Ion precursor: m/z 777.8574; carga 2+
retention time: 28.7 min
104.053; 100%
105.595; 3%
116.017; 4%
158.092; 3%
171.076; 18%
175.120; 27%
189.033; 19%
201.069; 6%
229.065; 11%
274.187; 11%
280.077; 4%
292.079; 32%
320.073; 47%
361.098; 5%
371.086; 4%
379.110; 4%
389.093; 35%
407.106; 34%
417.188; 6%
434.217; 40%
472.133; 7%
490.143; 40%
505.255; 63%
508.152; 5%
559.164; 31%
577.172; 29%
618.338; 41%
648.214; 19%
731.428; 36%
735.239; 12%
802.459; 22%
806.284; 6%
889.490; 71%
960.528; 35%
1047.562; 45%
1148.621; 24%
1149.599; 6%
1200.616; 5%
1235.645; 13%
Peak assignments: 175.120 is y1 +R, 274.187 is y2 +V, 434.217 is y3 +C(cam), 505.255 is y4 +A, 618.338 is y5 +L, 731.428 is y6 +L, 802.459 is y7 +A, 889.490 is y8 +S, 960.528 is y9 +A, 1047.562 is y10 +S, 1148.621 is y11 +T, 1235.645 is y12 +S, 189.033 is b1 +(fo)-C(cam), 320.073 is b2 +M, 407.106 is b3 +S, 508.152 is b4 +T, 158.092 is y1-NH3, 417.188 is y3-NH3, 389.093 is b3-H2O, 490.143 is b4-H2O, 577.172 is b5-H2O, 648.214 is b6-H2O, 735.239 is b7-H2O, 806.284 is b8-H2O, 292.079 is a2, 379.110 is a3, 104.053 is M immonium
ID: (fo)-C(cam)MSTSASALLAC(cam)VR
Match confidence: very likely
Formula: C61H107N19O22S3
Explained intensity: 89%
Cleavages seen: 13 of 13
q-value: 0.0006
From protein: Talin rod domain-containing protein 1 (TLNRD1, Q9H1K6)
Location: 220-233
Neutral mass: 1553.700 Da
Order taken from the database: none

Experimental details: The specimen is from Homo sapiens. The sample: strain: HEK293T; material: cell lysate; genotype: transient expression of GFP-TLNRD1; treatment: GFP-TLNRD1 bait; medium: DMEM with 10% fetal bovine serum; extract: GFP-Trap pulldown. Digestion: trypsin. Fragmentation: HCD; instrument: Orbitrap Fusion Lumos.